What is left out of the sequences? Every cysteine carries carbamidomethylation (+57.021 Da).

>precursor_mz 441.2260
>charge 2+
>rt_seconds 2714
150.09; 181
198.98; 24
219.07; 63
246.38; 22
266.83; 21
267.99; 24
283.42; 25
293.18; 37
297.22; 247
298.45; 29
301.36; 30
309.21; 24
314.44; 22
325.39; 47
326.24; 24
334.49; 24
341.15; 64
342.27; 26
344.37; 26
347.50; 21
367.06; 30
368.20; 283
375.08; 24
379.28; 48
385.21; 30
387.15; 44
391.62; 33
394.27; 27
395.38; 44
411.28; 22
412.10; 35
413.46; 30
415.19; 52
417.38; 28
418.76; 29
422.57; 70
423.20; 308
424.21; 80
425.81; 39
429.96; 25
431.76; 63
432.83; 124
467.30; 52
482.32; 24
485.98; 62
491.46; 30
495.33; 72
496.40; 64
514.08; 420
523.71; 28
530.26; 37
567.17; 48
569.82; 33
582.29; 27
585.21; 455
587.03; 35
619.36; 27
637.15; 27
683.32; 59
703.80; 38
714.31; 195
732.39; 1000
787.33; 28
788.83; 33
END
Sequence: VVDTVAFM (very strong, 99%)
Molecular formula: C40H64N8O12S
Theoretical neutral mass: 880.4364 Da
Precursor mass error: +1.1 ppm
Intensity explained: 48%
Cleavages seen: 5 of 7
Protein: UVI-1 protein (BN1708_005060, A0A0G4MD48)
Position in protein: 146-153
Precursor neutral mass: 880.437 Da
Peptide ends: one end was not made by the enzyme
Order taken from the database: D3-T4
Ions assigned: 732.39 is b7 | 585.21 is b6 | 368.20 is y3 | 297.22 is y2 | 714.31 is b7-H2O | 150.09 is y1 | 683.32 is y6 | 415.19 is b4 | 467.30 is y4

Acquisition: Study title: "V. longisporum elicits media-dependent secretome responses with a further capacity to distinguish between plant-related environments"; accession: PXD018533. Sample organism: Verticillium longisporum. Sample details: strain: Vl43; material: culture supernatant (exoproteome); medium: simulated xylem medium; time: 4 days in test medium after 4 days pre-culture. Cleavage enzyme: trypsin. Acquisition details: instrument LTQ Orbitrap Velos, fragmentation CID. Fragment masses are of low resolution, good to about 0.5 m/z.